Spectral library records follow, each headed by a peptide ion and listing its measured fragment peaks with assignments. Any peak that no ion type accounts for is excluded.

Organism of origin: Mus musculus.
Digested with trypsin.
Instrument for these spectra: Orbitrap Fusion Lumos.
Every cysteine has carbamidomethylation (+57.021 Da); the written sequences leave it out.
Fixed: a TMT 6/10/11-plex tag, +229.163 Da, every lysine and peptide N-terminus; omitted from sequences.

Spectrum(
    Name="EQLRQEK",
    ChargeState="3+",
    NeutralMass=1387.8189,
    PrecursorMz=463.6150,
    mass_to_charge=[230.171, 331.219, 359.214, 376.277, 378.733, 459.278, 487.273, 487.309, 505.320, 507.286, 515.816, 572.362, 600.357, 616.355, 633.379, 739.432, 772.453],
    h=[100, 12, 37, 60, 14, 11, 73, 9, 30, 13, 14, 12, 20, 78, 29, 16, 13],
    assignment=["tag ion", "a1", "b1", "y1", "b4^2", "a2", "b2", "y2-18", "y2", "b6^2", "y6^2", "a3", "b3", "y3-17", "y3", "b4-17", "y4-17"]
)
Match confidence: 99%

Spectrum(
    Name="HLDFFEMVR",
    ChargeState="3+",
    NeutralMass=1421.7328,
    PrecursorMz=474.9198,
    mass_to_charge=[120.081, 158.093, 175.119, 184.119, 230.171, 233.096, 249.124, 257.161, 261.091, 267.150, 274.188, 277.119, 295.145, 298.174, 339.235, 367.230, 405.229, 480.314, 516.260, 534.271, 595.341, 681.340, 714.415, 742.408, 828.408],
    h=[100, 7, 30, 11, 62, 5, 6, 10, 4, 5, 4, 9, 4, 27, 16, 60, 16, 7, 5, 21, 42, 12, 4, 4, 5],
    assignment=["imm F", "y1-17", "y1", "b1^2", "tag ion", "int. EM-28", "int. FE-28", "y2-17", "int. EM", "int. FF-28", "y2", "int. FE", "int. FF", "b3^2", "a1", "b1", "y3", "b2", "y4-18", "y4", "b3", "y5", "a4", "b4", "y6"]
)
Match confidence: 99%